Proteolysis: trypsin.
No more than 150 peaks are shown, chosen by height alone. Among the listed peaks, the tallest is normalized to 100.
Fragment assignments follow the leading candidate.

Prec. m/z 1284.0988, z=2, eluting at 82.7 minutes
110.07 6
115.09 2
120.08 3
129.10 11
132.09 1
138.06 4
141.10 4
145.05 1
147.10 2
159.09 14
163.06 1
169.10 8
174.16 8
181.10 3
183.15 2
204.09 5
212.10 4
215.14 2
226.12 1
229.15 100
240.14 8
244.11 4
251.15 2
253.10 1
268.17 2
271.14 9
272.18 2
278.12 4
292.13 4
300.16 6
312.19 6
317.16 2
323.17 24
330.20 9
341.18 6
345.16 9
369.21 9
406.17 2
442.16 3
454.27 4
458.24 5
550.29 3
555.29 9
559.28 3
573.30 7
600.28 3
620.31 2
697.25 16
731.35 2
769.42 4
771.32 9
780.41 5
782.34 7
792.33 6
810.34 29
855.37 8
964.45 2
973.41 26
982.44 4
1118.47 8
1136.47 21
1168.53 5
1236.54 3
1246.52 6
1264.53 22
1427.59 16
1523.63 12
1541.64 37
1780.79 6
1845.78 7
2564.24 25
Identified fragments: 229.15 [y2 +PL], 330.20 [y3 +T], 573.30 [y5 +WG], 697.25 [b5], 810.34 [b6 +L], 973.41 [b7 +Y], 1136.47 [b8 +Y], 1264.53 [b9 +Q], 1427.59 [b10 +Y], 1541.64 [b11 +N], 771.32 [b11^2+], 855.37 [b13^2+ +PA], 312.19 [y3-H2O], 369.21 [y4-H2O], 555.29 [y5-H2O], 769.42 [y7-H2O], 792.33 [b6-H2O], 1246.52 [b9-H2O], 1523.63 [b11-H2O], 782.34 [a6], 1236.54 [a9], 212.10 [NP internal], 215.14 [TI internal], 244.11 [WG internal], 251.15 [HL internal], 292.13 [YQ internal], 341.18 [PAAT internal], 345.16 [WGT internal], 406.17 [QYN internal], 454.27 [PAATI internal], 458.24 [TIWG internal], 110.07 [Imm-H], 159.09 [Imm-W]
Likeliest peptide: EEDWHLYYQYNPAATIWGTPL (confidence 0.99)
Formula: C122H163N27O35
Share of listed intensity explained: 69%
Bond coverage: 11 of 20
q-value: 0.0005